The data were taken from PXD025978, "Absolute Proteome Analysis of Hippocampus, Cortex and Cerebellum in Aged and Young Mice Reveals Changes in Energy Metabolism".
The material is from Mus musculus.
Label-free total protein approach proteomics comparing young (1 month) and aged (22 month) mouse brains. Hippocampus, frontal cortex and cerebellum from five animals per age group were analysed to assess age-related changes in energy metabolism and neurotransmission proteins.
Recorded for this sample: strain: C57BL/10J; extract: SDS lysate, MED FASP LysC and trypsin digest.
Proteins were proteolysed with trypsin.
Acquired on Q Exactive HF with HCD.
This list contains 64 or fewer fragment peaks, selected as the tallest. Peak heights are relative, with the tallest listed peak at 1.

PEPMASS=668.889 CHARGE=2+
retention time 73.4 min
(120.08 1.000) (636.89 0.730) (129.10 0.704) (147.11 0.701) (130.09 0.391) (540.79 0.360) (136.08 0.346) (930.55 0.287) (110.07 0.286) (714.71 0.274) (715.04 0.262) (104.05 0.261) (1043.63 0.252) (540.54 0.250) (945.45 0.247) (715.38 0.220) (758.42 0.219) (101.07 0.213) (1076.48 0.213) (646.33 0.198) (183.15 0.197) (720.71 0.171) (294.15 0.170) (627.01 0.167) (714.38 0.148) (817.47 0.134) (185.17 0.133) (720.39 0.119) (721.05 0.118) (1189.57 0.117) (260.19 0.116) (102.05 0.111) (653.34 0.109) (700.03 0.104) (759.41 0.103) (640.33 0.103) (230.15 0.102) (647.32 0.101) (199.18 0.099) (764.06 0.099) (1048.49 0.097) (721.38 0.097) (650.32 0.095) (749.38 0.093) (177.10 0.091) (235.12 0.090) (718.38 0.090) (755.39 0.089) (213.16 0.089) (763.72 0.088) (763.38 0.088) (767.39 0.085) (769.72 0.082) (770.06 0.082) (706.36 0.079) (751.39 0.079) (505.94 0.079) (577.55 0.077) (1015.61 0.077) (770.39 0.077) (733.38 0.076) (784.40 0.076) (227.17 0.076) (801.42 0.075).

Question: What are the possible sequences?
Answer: YGRIVEVLLM[+15.9949]K
Confidence in the match: 0.99
Other contenders: none

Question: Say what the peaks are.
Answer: 147.11 y1 +K; 294.15 y2 +M[+15.9949]; 718.38 b6; 817.47 b7 +V; 930.55 b8 +L; 1043.63 b9 +L; 129.10 y1-H2O; 130.09 y1-NH3; 230.15 y2-CH4SO; 636.89 precursor-CH4SO^2; 102.05 Imm-E; 104.05 Imm-M; 136.08 Imm-Y

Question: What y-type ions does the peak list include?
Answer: y1 and y2.

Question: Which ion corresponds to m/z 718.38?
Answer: m/z 718.38 represents b6, namely the first 6 residues (YGRIVE), charge 1+.

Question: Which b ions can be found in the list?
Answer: b6, b7, b8 and b9.